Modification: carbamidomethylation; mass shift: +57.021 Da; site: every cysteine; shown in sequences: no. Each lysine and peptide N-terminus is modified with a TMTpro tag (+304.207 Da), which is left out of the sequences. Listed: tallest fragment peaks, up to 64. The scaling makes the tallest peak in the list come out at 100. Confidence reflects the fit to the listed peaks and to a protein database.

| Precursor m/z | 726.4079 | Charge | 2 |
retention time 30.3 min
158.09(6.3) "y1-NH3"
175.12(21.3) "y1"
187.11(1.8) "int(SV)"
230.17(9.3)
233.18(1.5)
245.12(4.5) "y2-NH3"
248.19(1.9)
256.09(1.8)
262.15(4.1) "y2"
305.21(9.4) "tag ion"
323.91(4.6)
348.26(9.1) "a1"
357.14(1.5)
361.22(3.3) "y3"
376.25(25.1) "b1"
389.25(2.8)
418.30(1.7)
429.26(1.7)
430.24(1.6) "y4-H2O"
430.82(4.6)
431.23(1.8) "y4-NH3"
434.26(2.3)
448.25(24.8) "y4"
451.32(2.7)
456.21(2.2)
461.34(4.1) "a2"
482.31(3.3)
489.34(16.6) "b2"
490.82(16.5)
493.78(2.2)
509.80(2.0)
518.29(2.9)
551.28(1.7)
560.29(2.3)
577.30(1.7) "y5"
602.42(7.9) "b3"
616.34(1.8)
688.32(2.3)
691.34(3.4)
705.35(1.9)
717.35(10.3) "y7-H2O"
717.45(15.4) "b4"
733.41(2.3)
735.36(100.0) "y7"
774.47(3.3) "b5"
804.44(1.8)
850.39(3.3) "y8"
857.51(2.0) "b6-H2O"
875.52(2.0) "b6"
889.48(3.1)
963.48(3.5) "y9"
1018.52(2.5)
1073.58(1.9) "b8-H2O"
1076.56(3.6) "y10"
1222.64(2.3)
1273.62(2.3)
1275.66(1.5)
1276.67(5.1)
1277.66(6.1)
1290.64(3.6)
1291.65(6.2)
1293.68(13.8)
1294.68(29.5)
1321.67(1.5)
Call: AIIDGTESVSR
Estimated confidence: 99%
Formula: C55[13C]7H107N15[15N]2O22; Theoretical neutral mass: 1450.7952 Da; Error: +4.2 ppm; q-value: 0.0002; From protein: Receptor-type tyrosine-protein phosphatase zeta (Ptprz1, Q62656); Species: Rattus norvegicus; Observed mass: 1450.801 Da
Probably co-isolated: EEGLAEETLR, charge 2, m/z 725.89; its peaks: y3 at 389.25; y4 at 518.29; b4 at 733.41; b5 at 804.44; b9 at 1276.67

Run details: Biological source: Rattus norvegicus. Sample conditions: material: whole brain. Proteins were proteolysed with trypsin. Fragmentation: HCD; instrument: Orbitrap Fusion.